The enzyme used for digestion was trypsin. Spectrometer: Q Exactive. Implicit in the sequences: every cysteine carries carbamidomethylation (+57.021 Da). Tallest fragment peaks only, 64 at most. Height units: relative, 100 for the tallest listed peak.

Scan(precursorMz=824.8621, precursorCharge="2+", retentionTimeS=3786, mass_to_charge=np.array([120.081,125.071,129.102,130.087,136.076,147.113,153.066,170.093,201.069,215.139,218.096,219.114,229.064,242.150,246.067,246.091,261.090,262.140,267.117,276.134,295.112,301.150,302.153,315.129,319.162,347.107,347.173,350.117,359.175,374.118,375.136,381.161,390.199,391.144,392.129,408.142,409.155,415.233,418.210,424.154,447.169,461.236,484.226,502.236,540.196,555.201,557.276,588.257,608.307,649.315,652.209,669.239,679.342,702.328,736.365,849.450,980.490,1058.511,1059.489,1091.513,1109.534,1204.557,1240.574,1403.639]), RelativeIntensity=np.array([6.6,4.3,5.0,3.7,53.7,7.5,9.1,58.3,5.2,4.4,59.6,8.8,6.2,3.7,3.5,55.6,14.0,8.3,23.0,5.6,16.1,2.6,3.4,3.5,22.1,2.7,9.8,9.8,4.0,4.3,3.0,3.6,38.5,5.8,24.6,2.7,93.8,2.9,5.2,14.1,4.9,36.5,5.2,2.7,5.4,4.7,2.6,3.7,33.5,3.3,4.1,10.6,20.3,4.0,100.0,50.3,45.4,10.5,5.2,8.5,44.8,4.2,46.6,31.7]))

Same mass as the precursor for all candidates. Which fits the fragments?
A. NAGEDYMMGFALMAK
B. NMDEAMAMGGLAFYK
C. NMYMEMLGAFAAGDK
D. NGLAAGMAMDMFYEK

Select C (NMYMEMLGAFAAGDK). Matches (b and y ions) = 1 for A, 4 for B, 18 for C and 1 for D.

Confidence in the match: 0.99
Peak assignments:
- imm(F), 120.081
- y1-18, 129.102
- y1-17, 130.087
- imm(Y), 136.076
- y1, 147.113
- a2, 218.096
- int(AF), 219.114
- b2-17, 229.064
- int(LGA), 242.150
- b2, 246.091
- int(ME), 261.090
- y2, 262.140
- int(MY-28), 267.117
- int(GAF), 276.134
- int(MY), 295.112
- y3-18, 301.150
- int(MLG), 302.153
- int(AAGD), 315.129
- y3, 319.162
- int(GAFA), 347.173
- a3, 381.161
- y4, 390.199
- b3-18, 391.144
- b3-17, 392.129
- b3, 409.155
- int(YME), 424.154
- y5, 461.236
- b4, 540.196
- y6, 608.307
- b5-17, 652.209
- b5, 669.239
- y7, 679.342
- y13(2+), 702.328
- y8, 736.365
- y9, 849.450
- y10, 980.490
- y11-18, 1091.513
- y11, 1109.534
- y12, 1240.574
- y13, 1403.639